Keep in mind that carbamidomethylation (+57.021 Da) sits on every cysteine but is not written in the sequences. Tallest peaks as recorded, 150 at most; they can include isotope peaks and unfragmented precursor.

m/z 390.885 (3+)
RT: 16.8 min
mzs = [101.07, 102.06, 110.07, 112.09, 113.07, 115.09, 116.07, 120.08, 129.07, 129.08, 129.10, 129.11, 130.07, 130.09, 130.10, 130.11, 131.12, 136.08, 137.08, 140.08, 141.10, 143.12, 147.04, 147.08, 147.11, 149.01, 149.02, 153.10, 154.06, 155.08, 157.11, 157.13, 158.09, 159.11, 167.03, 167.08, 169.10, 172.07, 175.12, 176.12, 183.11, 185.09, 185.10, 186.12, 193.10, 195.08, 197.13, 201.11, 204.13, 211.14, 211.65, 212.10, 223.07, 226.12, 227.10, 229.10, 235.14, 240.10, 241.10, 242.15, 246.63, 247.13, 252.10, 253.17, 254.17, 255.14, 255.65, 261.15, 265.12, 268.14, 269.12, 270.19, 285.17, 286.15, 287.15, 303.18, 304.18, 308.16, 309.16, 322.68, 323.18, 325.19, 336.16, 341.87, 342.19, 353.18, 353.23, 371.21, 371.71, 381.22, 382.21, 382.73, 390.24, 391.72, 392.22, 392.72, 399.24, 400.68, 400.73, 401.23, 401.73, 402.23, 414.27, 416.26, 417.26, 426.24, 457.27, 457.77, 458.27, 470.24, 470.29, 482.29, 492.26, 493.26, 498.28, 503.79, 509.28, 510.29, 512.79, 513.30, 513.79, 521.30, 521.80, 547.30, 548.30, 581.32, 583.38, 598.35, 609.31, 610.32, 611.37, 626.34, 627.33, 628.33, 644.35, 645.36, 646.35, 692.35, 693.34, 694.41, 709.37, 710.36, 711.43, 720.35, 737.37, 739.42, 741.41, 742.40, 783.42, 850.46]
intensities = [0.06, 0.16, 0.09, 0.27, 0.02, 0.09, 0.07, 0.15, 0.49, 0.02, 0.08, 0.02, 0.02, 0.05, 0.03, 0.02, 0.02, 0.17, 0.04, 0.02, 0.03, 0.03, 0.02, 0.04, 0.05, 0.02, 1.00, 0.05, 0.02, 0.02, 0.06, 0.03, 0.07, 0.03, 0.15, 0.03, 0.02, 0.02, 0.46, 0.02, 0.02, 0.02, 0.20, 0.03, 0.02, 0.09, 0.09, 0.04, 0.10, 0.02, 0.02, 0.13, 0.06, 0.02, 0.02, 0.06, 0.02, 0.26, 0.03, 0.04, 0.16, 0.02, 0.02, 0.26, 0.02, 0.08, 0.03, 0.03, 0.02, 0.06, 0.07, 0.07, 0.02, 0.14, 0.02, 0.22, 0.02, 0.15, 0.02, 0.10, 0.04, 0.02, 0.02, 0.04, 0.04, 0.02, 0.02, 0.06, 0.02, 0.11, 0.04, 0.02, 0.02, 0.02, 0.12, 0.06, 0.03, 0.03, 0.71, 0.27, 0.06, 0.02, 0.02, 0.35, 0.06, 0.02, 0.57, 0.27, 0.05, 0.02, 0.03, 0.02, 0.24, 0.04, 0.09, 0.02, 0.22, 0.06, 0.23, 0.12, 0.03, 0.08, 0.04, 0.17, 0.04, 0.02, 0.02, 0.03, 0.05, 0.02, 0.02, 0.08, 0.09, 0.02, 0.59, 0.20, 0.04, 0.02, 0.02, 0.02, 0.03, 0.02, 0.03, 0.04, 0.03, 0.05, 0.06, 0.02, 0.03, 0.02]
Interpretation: EQIRPMLQR
How sure: more likely than not, 80%
Competing matches: EQLRPMLQR, less likely, 15%
The I/L forms fit the peaks equally well.
Observed mass: 1169.633 Da
Peak identities (first sequence): 175.12 is y1 | 303.18 is y2 | 416.26 is y3 | 547.30 is y4 | 644.35 is y5 | 322.68 is y5++ | 400.73 is y6++ | 457.27 is y7++ | 521.30 is y8++ | 157.11 is y1-H2O | 158.09 is y1-NH3 | 285.17 is y2-H2O | 286.15 is y2-NH3 | 399.24 is y3-NH3 | 627.33 is y5-NH3 | 512.79 is y8-NH3++ | 240.10 is b2-H2O | 353.18 is b3-H2O | 509.28 is b4-H2O | 255.14 is b4-H2O++ | 850.46 is b7-H2O | 102.06 is a1 | 201.11 is int(PM-CO) | 229.10 is int(PM) | 242.15 is int(QI) | 270.19 is int(IR) | 498.28 is int(IRPM) | 101.07 is Imm-Q | 112.09 is Imm-R-NH3 | 129.11 is Imm-R | 176.12 is y1 M+1 | 241.10 is b2-H2O M+1 | 255.65 is b4-H2O++ M+1 | 287.15 is y2-NH3 M+1 | 304.18 is y2 M+1 | 323.18 is y5++ M+1 | 401.23 is y6++ M+1 | 401.73 is y6++ M+2 | 402.23 is y6++ M+3 | 417.26 is y3 M+1 | 457.77 is y7++ M+1 | 458.27 is y7++ M+2 | 510.29 is b4-H2O M+1 | 513.30 is y8-NH3++ M+1 | 513.79 is y8-NH3++ M+2 | 521.80 is y8++ M+1 | 548.30 is y4 M+1 | 628.33 is y5-NH3 M+1 | 645.36 is y5 M+1

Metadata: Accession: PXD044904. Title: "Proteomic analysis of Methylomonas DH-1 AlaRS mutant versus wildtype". Species sampled: Methylomonas sp. The study asks why a single-point mutation (L219M) in alanyl-tRNA synthetase raises lactate tolerance in the methanotroph Methylomonas sp. DH-1. Whole-cell proteomes of strains carrying wild-type AlaRS or AlaRS L219M were compared under normal growth and lactate stress. The sample: strain: DH-1; material: cells; medium: nitrate mineral salts medium with 20% methane. Enzymatic digestion was performed using trypsin. Peptides were fragmented with HCD and the spectra were recorded on Q Exactive Plus.